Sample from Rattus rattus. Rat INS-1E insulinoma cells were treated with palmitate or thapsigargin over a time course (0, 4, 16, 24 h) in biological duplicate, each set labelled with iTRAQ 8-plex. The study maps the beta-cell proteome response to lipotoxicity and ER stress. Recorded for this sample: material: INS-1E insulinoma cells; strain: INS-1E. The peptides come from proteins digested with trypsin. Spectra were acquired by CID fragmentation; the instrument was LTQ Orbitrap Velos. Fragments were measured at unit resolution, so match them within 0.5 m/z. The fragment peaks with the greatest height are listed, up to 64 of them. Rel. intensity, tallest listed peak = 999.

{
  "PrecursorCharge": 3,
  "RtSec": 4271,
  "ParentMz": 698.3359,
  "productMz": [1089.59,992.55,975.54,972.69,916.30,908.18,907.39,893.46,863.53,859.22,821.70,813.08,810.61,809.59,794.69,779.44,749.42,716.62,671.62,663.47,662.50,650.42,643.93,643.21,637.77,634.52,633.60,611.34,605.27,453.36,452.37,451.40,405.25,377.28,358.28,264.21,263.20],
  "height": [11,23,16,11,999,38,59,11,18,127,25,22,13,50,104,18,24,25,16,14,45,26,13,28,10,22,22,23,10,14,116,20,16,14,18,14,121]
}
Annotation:
mz,ion
263.20,y2
377.28,y3
452.37,b1
453.36,b1 isotope
634.52,a3
643.21,y10 2+
749.42,y6
794.69,b10 2+
809.59,b4
810.61,b4 isotope
821.70,y13 2+
859.22,b11 2+
863.53,y7
916.30,b12 2+
992.55,y8
Peptide candidates: {"[iTRAQ8plex]-FPLM[Oxidation]YEENSRENPF": "medium", "[iTRAQ8plex]-FP[Oxidation]LMYEENSRENPF": "very low"}
Same sequence; the site is what is uncertain.
Precursor neutral mass: 2091.986 Da